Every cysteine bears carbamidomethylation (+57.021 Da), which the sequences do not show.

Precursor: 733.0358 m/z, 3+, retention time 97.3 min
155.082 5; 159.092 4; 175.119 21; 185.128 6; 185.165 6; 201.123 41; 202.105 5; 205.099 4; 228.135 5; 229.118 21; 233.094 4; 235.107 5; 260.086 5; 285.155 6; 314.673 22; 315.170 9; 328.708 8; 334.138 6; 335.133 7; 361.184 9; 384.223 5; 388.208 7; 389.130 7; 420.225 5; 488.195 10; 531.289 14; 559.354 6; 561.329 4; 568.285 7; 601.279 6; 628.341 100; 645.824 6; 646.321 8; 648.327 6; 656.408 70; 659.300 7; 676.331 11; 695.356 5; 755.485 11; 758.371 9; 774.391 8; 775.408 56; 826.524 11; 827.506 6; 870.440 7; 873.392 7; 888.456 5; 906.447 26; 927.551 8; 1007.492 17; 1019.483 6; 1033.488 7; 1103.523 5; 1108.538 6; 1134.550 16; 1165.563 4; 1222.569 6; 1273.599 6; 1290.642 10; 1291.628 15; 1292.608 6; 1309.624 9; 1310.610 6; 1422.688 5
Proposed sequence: DLYGNIVLSGGTTMFPGIGER 99%
Molecular formula: C97H153N25O31S
Calculated mass: 2196.0885 Da
Precursor mass error: -1.3 ppm
Source protein: Actin (ACT1, D7FQK6)
Location: 293-313
Protein's organism: Ectocarpus siliculosus
Neutral mass: 2196.086 Da
Residues the ladder does not order: D1-L2, Y3-I6, G17-I18, G19-E20
Identified fragments:
- y1, 175.119
- y3, 361.184
- y5, 531.289
- y6, 628.341
- y6++, 314.673
- y7++, 388.208
- y8, 906.447
- y9, 1007.492
- y10, 1108.538
- y11, 1165.563
- y12, 1222.569
- y13, 1309.624
- b2, 229.118
- b6, 676.331
- b7, 775.408
- b13, 1291.628
- b14, 1422.688
- y8-H2O, 888.456
- y13-NH3, 1292.608
- y13-H2O++, 646.321
- b6-NH3, 659.300
- b7-NH3, 758.371
- a2, 201.123
- internal PG, 155.082
- internal TM-CO, 205.099
- internal NI, 228.135
- internal TM, 233.094
- internal GNI, 285.155
- internal YGN, 335.133
- internal GNIV, 384.223
Further peaks fit a co-eluting peptide: SGDEVLSNAFTFTAVPSAILR (3+, m/z 732.38): b3 260.086, b4 389.130, b5 488.195, y5 559.354, b6 601.279, y6 656.408, b9 873.392

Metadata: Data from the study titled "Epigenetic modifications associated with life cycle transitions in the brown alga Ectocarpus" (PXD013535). Species sampled: Ectocarpus siliculosus. Recorded for this sample: strain: Ec32; material: histones from isolated nuclei; extract: acid-extracted histones, SDS-PAGE gel band, protease digest. Digest: trypsin. Note that the data were acquired on Q Exactive HF-X with HCD fragmentation.